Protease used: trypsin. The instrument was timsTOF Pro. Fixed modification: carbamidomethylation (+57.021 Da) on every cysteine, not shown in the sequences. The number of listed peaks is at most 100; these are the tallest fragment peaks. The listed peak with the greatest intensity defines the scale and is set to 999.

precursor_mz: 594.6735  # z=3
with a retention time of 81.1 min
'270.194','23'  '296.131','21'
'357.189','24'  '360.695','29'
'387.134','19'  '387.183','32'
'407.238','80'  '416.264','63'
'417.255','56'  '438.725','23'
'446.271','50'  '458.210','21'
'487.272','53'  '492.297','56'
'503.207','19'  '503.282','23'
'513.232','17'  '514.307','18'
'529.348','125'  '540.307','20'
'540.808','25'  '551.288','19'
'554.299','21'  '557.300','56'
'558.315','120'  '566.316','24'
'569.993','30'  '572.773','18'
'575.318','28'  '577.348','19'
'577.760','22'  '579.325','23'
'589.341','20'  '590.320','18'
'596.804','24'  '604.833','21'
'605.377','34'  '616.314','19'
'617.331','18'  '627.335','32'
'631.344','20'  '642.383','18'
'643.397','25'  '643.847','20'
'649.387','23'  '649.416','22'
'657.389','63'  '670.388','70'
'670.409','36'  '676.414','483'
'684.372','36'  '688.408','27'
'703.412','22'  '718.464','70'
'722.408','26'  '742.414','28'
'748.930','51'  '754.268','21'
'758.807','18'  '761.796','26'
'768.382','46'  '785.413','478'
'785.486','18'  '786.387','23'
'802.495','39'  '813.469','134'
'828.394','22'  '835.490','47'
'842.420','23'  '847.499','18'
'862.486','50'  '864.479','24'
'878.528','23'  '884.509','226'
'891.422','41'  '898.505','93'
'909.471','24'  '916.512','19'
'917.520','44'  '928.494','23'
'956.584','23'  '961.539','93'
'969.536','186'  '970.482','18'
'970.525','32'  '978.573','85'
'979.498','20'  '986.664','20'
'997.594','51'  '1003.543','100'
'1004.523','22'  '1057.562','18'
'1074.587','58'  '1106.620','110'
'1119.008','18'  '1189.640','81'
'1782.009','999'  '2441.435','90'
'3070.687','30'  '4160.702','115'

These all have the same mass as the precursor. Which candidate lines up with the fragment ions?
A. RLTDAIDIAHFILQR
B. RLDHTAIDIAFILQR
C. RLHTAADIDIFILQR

A

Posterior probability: 99%
Fragment ions: 270.194 -> b2, 407.238 -> y6 2+, 416.264 -> y3, 529.348 -> y4, 557.300 -> b5, 604.833 -> y10-NH3 2+, 627.335 -> b11 2+, 670.388 -> b6, 676.414 -> y5, 768.382 -> b7-NH3, 785.413 -> b7, 813.469 -> y6, 884.509 -> y7, 898.505 -> b8, 969.536 -> b9, 997.594 -> y8, 1782.009 -> prec